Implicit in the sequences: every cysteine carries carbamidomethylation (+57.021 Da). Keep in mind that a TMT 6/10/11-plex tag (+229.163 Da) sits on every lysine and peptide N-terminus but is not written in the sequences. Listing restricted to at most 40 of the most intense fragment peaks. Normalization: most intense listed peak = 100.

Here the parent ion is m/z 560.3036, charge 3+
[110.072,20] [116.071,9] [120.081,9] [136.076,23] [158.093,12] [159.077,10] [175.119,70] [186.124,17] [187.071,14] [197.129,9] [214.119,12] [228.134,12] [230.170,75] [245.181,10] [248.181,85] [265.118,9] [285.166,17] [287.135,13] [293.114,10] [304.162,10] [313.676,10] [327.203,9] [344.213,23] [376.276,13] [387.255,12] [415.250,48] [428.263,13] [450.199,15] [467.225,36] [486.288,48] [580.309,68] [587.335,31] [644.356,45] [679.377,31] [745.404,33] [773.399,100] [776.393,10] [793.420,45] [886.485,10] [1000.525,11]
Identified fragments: [(175.119, "y1+"), (304.162, "y2+"), (467.225, "y3+"), (580.309, "y4+"), (679.377, "y5+"), (793.420, "y6+"), (344.213, "b1+"), (415.250, "b2+"), (486.288, "b3+"), (587.335, "b4+"), (644.356, "b5+"), (773.399, "b6+"), (886.485, "b7+"), (1000.525, "b8+"), (158.093, "y1-NH3+"), (287.135, "y2-NH3+"), (450.199, "y3-NH3+"), (776.393, "y6-NH3+"), (387.255, "a2+"), (745.404, "a6+"), (159.077, "int. TG"), (186.124, "int. NV-CO"), (187.071, "int. GE"), (214.119, "int. NV"), (228.134, "int. IN"), (265.118, "int. YE-CO"), (293.114, "int. YE"), (327.203, "int. INV"), (136.076, "immonium Y"), (230.170, "whole tag")]
Peptide call: NAATGEINVIYER
Posterior probability: 0.99
PTMs: only the fixed ones
Elemental formula: C70[13C]4H120N19[15N]O24
Precursor mass error: +0.0 ppm
Share of listed intensity explained: 82%
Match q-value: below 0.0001
Observed mass: 1677.889 Da
Order not shown by the fragments: none

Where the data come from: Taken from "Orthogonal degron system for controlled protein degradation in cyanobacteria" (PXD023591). Organism of origin: Synechococcus elongatus PCC 7942 = FACHB-805. Digestion protease: trypsin.